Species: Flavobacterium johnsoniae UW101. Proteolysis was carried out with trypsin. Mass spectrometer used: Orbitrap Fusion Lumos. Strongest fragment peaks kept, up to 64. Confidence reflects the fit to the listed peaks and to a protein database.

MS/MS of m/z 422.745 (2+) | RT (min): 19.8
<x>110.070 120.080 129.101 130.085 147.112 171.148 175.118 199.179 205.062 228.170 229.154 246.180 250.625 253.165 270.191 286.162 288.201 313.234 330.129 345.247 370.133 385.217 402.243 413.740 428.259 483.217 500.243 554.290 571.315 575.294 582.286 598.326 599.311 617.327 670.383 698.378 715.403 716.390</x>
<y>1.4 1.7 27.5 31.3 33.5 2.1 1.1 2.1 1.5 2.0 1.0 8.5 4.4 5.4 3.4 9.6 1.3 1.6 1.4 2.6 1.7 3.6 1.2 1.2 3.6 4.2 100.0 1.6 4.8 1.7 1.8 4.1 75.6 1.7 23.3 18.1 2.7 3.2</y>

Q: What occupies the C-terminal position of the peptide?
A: K (lysine).

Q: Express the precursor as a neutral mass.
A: 843.475 Da; that is (m/z − 1.00728) times 2.

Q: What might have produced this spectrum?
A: LRDDVVK
How sure: high, 99%

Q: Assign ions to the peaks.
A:
m/z 500.243: b4
m/z 599.311: b5
m/z 147.112: y1
m/z 130.085: y1-17
m/z 129.101: y1-18
m/z 670.383: a6
m/z 698.378: b6
m/z 246.180: y2
m/z 253.165: b2-17
m/z 571.315: a5
m/z 250.625: b4^2+
m/z 483.217: b4-17
m/z 385.217: b3
m/z 270.191: b2
m/z 345.247: y3
m/z 228.170: y2-18
m/z 582.286: b5-17
m/z 575.294: y5
m/z 330.129: DDV internal
m/z 413.740: precursor-18^2+
m/z 229.154: y2-17

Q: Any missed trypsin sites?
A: Missed after R2; count 1.

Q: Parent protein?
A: Zinc-dependent metalloprotease (Fjoh_3800, A5FDB0), residues 773 to 779.